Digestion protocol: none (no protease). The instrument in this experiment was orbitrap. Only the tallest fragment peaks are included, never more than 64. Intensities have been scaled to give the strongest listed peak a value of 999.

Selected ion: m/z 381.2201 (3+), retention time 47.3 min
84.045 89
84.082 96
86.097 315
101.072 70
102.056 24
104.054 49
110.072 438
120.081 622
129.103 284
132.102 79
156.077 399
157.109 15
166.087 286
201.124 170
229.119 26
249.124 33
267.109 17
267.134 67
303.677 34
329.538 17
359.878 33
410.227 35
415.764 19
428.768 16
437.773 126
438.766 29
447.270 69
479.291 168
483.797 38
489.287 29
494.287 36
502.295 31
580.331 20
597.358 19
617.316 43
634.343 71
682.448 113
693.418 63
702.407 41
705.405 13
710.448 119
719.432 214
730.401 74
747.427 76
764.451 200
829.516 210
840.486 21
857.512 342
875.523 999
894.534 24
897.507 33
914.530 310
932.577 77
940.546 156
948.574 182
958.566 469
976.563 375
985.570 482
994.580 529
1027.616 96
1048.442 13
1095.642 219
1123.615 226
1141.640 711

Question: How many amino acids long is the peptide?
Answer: A total of 9 residues.

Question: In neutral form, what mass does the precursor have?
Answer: 1140.638 Da, obtained as 3 × (m/z − 1.00728).

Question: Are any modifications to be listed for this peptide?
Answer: None.

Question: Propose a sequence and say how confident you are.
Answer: RRFSSLKTF
Confidence: 99%
Could also be: none

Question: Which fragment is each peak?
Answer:
K-NH3 immonium 84.082
L/I immonium 86.097
F immonium 120.081
b2++ 157.109
y1+ 166.087
y2-H2O+ 249.124
y2+ 267.134
b5-NH3+ 617.316
b5+ 634.343
a6+ 719.432
b6-NH3+ 730.401
b6+ 747.427
b7-H2O+ 857.512
b7+ 875.523
a8+ 948.574
b8-H2O+ 958.566
b8+ 976.563

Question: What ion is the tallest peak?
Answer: You are looking at b7+ at m/z 875.523, which corresponds to the first 7 residues (RRFSSLK), charge 1+.

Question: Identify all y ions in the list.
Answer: y1 and y2.

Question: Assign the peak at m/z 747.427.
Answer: The peak at m/z 747.427 comes from b6+, that is, the first 6 residues (RRFSSL), charge 1+.